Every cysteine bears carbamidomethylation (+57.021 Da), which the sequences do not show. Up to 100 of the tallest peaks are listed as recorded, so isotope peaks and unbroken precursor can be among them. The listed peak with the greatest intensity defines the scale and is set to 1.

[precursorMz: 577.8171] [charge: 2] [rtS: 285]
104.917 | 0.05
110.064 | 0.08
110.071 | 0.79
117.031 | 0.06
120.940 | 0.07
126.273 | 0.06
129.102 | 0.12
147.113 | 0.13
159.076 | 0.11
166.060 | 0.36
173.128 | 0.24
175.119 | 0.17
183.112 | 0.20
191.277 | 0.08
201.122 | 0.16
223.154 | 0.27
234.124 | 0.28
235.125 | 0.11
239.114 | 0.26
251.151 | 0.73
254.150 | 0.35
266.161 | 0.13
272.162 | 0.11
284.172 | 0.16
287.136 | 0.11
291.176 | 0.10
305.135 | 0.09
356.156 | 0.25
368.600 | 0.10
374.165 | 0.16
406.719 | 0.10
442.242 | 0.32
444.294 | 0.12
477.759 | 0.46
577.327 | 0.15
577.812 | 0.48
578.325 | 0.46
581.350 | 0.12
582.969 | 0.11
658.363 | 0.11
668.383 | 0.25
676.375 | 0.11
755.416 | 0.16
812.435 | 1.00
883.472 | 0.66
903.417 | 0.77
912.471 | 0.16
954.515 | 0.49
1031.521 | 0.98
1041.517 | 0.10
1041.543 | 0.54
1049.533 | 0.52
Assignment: LSAAGSSHGLVR, 99%
Modifications: none
Formula: C48H83N17O16
Monoisotopic mass: 1153.6204 Da
Precursor error: -0.6 ppm
Intensity explained: 46%
Neutral mass: 1153.620 Da
Residues whose order the peaks leave open: G9-V11
Fragment assignments:
ion	m/z
Imm-H	110.071
int. SA	159.076
a2	173.128
y1	175.119
b2-H2O	183.112
b2	201.122
b3-H2O	254.150
b3	272.162
int. SAAG	287.136
y8^2+	406.719
y9^2+	442.242
y4	444.294
y10^2+	477.759
y5	581.350
y6	668.383
y7	755.416
y8	812.435
y9	883.472
y10	954.515
y11	1041.543

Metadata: Protein cleavage by trypsin. Spectra were acquired on Orbitrap Fusion Lumos.